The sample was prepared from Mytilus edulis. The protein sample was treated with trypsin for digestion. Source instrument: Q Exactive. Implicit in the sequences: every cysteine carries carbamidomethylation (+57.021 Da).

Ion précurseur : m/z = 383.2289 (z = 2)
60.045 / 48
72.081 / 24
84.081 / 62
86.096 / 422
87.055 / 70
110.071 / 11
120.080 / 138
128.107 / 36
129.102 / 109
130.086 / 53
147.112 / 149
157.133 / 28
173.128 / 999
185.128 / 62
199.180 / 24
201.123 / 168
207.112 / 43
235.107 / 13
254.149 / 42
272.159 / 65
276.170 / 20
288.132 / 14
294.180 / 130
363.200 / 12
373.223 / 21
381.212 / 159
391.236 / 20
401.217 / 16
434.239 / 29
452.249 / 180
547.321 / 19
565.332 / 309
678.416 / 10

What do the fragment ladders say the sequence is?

The precursor at m/z 383.2289, charge 2+, has a neutral mass of 764.443 Da.

Here is the y series, read from the C-terminus and starting from water plus a proton (19.018):
y1 147.112: +128.094 = K
y2 294.180: +147.068 = F
y3 381.212: +87.032 = S
y4 452.249: +71.037 = A
y5 565.332: +113.083 = L/I
y6 678.416: +113.084 = L/I
Gap between the last y ion and the whole peptide (MH+): 87.03 = S

The sequence assigned to this spectrum is SLLASFK, and its computed mass is 764.443 Da. The ladders do not distinguish L from I.

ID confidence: 0.99
Peak assignments:
- a1, 60.045
- immonium K-NH3, 84.081
- immonium L/I, 86.096
- immonium F, 120.080
- y1-H2O, 129.102
- y1-NH3, 130.086
- y1, 147.112
- internal LA-CO, 157.133
- a2, 173.128
- internal LA, 185.128
- b2, 201.123
- internal SF-CO, 207.112
- internal SF, 235.107
- internal LAS-H2O, 254.149
- internal LAS, 272.159
- y2-H2O, 276.170
- y2, 294.180
- y3-H2O, 363.200
- y3, 381.212
- y4-H2O, 434.239
- y4, 452.249
- y5-H2O, 547.321
- y5, 565.332
- y6, 678.416